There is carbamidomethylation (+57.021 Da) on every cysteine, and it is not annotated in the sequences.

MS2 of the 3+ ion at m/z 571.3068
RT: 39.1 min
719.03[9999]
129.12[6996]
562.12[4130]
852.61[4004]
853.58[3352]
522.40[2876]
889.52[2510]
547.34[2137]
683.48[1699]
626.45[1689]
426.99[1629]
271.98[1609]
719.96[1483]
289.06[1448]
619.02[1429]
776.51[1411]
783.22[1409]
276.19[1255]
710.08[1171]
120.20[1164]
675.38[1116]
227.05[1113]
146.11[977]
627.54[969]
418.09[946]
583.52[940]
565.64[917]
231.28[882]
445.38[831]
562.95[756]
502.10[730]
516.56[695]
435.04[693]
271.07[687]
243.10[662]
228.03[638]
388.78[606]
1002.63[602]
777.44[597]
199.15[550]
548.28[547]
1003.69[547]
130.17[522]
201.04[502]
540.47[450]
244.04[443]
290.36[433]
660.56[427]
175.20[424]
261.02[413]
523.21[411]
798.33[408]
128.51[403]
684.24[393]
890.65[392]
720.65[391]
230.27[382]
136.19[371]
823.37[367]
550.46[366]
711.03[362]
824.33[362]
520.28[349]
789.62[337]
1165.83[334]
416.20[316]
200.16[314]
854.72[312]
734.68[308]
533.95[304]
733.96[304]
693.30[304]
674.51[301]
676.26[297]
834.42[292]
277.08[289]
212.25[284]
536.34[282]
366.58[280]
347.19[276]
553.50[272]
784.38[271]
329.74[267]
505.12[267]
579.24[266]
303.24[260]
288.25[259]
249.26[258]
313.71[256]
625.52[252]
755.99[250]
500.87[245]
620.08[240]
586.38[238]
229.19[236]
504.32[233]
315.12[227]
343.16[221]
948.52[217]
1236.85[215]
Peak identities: {"y1 +R": 175.20, "y3 +GG": 289.06, "y4 +E": 418.09, "y6 +KE": 675.38, "y7 +T": 776.51, "y7^2+": 388.78, "y8 +L": 889.52, "y8^2+": 445.38, "y9 +I": 1002.63, "y11^2+ +AY": 619.02, "y12^2+ +E": 683.48, "y13^2+ +A": 719.03, "y14^2+ +K": 783.22, "y14^3+": 522.40, "b2 +FK": 276.19, "b3 +A": 347.19, "b7": 823.37, "y5 or b5": 547.34, "y10^2+ or b10^2+": 583.52, "prec-18^3+": 565.64, "F immonium": 120.20, "Y immonium": 136.19, "y6 isotope": 676.26, "y7 isotope": 777.44, "y8 isotope": 890.65}
What it could be:
  FKAEAYILTKEEGGR 0.99
Molecular formula: C77H122N20O24
Bonds covered: 11 of 14
Stretches of unproven order: A5-Y6, K10-E11

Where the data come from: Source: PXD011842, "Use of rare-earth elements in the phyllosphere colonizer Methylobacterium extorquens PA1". The origin of the sample is Methylorubrum extorquens PA1. Sample conditions: strain: PA1; material: bacterial cells; setting: in planta (Arabidopsis thaliana phyllosphere). The proteins underwent trypsin digestion. Mass spectrometer: Orbitrap Fusion. Fragmentation method: HCD. MS2 resolution: low (0.5 m/z tolerance).